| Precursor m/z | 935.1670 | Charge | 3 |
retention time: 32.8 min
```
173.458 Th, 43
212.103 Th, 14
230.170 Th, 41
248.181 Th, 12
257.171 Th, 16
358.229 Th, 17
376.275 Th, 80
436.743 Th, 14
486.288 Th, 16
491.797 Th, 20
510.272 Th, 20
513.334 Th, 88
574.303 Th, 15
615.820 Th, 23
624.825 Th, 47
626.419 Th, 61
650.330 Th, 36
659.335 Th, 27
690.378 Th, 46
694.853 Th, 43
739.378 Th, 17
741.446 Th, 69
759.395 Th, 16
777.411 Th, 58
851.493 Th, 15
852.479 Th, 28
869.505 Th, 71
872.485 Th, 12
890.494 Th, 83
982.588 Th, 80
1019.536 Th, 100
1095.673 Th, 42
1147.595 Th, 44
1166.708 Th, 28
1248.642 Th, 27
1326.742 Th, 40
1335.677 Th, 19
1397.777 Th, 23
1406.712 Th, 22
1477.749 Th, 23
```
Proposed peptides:
  [TMT6plex]-QQGFSLEQTSAAC[Carbamidomethyl]ALLQDLHK[TMT6plex] (very high)
PTMs: a TMT 6/10/11-plex tag on the N-terminus, carbamidomethylation on C13 and a TMT 6/10/11-plex tag on K21; Molecular formula: C116[13C]8H201N31[15N]2O38S; Backbone bonds with an ion: 19 of 20; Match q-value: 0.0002; Protein match: Cilia- and flagella-associated protein 119 (CFAP119, A1A4V9); Species: Homo sapiens; Residues the ladder does not order: G3-F4
Marked peaks:
```
173.458 Th, 43 n/a
212.103 Th, 14 n/a
230.170 Th, 41 intact tag
248.181 Th, 12 n/a
257.171 Th, 16 y2++
358.229 Th, 17 b1
376.275 Th, 80 y1
436.743 Th, 14 n/a
486.288 Th, 16 b2
491.797 Th, 20 y6++
510.272 Th, 20 n/a
513.334 Th, 88 y2
574.303 Th, 15 n/a
615.820 Th, 23 n/a
624.825 Th, 47 n/a
626.419 Th, 61 y3
650.330 Th, 36 n/a
659.335 Th, 27 n/a
690.378 Th, 46 b4
694.853 Th, 43 n/a
739.378 Th, 17 n/a
741.446 Th, 69 y4
759.395 Th, 16 b5-H2O
777.411 Th, 58 b5
851.493 Th, 15 y5-H2O
852.479 Th, 28 y5-NH3
869.505 Th, 71 y5
872.485 Th, 12 b6-H2O
890.494 Th, 83 b6
982.588 Th, 80 y6
1019.536 Th, 100 b7
1095.673 Th, 42 y7
1147.595 Th, 44 b8
1166.708 Th, 28 y8
1248.642 Th, 27 b9
1326.742 Th, 40 y9
1335.677 Th, 19 b10
1397.777 Th, 23 y10
1406.712 Th, 22 b11
1477.749 Th, 23 b12
```

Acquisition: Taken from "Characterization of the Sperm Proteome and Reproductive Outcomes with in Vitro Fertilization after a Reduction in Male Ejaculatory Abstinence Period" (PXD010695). The sample was prepared from Homo sapiens. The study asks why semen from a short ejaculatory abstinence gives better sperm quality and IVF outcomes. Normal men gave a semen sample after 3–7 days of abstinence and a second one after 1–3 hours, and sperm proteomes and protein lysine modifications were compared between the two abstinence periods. Conditions of this sample: material: sperm from semen; clinical group: normal. The sample was digested using trypsin. Instrument: Orbitrap Fusion, HCD.